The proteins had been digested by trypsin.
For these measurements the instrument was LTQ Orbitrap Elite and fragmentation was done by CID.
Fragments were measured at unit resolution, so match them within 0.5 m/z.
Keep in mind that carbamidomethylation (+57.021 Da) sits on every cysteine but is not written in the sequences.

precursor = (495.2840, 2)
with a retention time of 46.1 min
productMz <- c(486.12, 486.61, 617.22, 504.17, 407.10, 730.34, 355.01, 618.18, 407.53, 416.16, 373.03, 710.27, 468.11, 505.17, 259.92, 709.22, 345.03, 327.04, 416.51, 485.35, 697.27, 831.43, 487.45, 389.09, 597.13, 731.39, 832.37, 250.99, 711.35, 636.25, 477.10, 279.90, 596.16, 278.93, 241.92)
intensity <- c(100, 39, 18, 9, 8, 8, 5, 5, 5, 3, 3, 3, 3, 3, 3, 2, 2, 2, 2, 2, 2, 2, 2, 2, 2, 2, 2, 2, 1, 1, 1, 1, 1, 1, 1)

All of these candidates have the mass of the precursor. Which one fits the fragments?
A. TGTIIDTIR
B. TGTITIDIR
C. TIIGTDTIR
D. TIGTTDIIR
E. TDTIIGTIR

A

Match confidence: confident, 99%
Peak identities:
m/z 259.92: b3
m/z 345.03: a4
m/z 355.01: b4-H2O
m/z 373.03: b4
m/z 407.10: y7-H2O++
m/z 416.16: y7++
m/z 468.11: b5-H2O
m/z 486.61: parent-H2O++
m/z 504.17: y4
m/z 505.17: y4 M+1
m/z 617.22: y5
m/z 618.18: y5 M+1
m/z 730.34: y6
m/z 731.39: y6 M+1